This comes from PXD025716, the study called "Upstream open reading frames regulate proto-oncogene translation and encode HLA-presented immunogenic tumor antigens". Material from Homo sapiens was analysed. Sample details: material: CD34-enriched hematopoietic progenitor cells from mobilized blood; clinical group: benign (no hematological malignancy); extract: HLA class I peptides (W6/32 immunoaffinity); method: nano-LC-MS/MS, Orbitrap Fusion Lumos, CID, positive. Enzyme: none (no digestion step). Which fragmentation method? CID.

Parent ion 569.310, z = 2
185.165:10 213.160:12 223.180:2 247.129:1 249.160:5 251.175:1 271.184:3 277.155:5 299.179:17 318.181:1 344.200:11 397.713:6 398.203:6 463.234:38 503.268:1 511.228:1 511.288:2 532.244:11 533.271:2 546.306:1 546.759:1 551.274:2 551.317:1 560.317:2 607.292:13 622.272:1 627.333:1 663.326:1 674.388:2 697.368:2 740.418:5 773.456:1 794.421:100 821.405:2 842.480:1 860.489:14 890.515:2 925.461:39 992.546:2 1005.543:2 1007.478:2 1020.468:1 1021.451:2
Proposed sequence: VLMPWIHEL (prob. 99%)
PTMs: none; Calculated mass: 1136.6052 Da; Matched intensity: 69%; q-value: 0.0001; Protein match: NACHT, LRR and PYD domains-containing protein 1 (NLRP1, Q9C000); Species: Homo sapiens; Neutral mass: 1136.605 Da; Order not shown by the fragments: V1-L2, H7-L9
Peak identities:
185.165 10 a(2)
213.160 12 b(2)
223.180 2 unknown
247.129 1 unknown
249.160 5 unknown
251.175 1 unknown
271.184 3 unknown
277.155 5 unknown
299.179 17 unknown
318.181 1 unknown
344.200 11 b(3)
397.713 6 y(6)++
398.203 6 y(3)
463.234 38 y(7)++
503.268 1 unknown
511.228 1 unknown
511.288 2 y(4)
532.244 11 unknown
533.271 2 unknown
546.306 1 unknown
546.759 1 unknown
551.274 2 unknown
551.317 1 unknown
560.317 2 unknown
607.292 13 unknown
622.272 1 unknown
627.333 1 b(5)
663.326 1 int PWIHE
674.388 2 unknown
697.368 2 y(5)
740.418 5 b(6)
773.456 1 unknown
794.421 100 y(6)
821.405 2 unknown
842.480 1 unknown
860.489 14 unknown
890.515 2 unknown
925.461 39 y(7)
992.546 2 unknown
1005.543 2 unknown
1007.478 2 unknown
1020.468 1 unknown
1021.451 2 unknown
Looks chimeric with: YLSVKIWDL (2+), giving y(2) 247.129, b(2) 277.155, y(5) 674.388, y(6) 773.456, y(7) 860.489, b(7) 890.515, b(8) 1005.543